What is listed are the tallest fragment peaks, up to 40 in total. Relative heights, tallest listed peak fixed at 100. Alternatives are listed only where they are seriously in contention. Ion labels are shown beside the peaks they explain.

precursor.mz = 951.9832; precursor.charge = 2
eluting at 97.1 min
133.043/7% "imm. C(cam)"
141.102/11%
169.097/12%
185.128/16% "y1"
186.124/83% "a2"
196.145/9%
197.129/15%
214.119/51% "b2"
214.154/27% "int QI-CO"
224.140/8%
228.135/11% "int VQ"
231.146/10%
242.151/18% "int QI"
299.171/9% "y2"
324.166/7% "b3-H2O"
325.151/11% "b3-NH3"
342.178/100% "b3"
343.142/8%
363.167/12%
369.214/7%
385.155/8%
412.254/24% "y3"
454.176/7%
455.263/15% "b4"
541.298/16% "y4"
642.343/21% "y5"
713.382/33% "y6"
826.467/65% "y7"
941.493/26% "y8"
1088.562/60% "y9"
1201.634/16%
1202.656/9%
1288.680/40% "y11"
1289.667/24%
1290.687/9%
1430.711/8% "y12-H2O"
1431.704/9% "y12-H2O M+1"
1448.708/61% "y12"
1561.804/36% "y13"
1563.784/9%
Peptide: NVQIC[Carbamidomethyl]SIFDIATELNR[Label:13C(6)15N(4)] (almost certain, 99%)
Modifications: carbamidomethylation on C5 and a heavy SILAC label on R16
Chemical formula: C75[13C]6H133N19[15N]4O27S
Precursor mass error: -1.4 ppm
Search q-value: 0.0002
Protein match: Lipoamide acyltransferase component of branched-chain alpha-keto acid dehydrogenase complex, mitochondrial (DBT, P11182)
Measured neutral mass: 1901.952 Da
Residues the ladder does not order: N1-V2, S6-I7

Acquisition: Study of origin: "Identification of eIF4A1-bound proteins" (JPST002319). Biological source: Homo sapiens. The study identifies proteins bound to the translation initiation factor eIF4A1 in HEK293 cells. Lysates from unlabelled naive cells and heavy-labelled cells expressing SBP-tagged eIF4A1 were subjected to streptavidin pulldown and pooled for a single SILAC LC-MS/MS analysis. SILAC labelling (light naive, heavy SBP-eIF4A1); streptavidin pulldown from lysates; pulldowns pooled; LC-MS/MS on Q Exactive. Conditions of this sample: strain: HEK293; material: cells; extract: streptavidin pulldown; silac mix: light naive cells vs heavy SBP-tagged eIF4A1-expressing cells. Proteins were proteolysed with trypsin. Data acquired on Q Exactive.